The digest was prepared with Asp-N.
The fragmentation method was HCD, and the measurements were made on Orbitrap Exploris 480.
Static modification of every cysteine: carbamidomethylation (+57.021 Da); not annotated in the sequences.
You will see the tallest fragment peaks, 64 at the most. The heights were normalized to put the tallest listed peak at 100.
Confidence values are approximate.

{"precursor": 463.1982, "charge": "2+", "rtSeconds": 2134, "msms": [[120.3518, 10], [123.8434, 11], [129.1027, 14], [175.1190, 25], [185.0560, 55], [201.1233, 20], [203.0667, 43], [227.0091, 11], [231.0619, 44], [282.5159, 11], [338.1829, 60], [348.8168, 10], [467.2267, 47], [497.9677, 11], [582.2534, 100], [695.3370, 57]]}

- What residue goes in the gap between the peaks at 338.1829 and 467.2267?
  A residue mass of 129.0426, that of glutamate (E), matches the observed gap of 129.0438.

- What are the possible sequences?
  DDLDEYR
Match probability: 99%
Could also be: none in contention

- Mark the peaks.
  175.1190 y1
338.1829 y2
467.2267 y3
582.2534 y4
695.3370 y5
231.0619 b2
203.0667 a2

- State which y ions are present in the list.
  y1, y2, y3, y4 and y5.

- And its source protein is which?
  Sin3 histone deacetylase corepressor complex component SDS3 isoform X1 (LOC113508796, A0A7E5X3A2), residues 31 to 37.

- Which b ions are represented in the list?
  b2.

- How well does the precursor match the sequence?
  -0.7 ppm, based on a calculated m/z of 463.1985.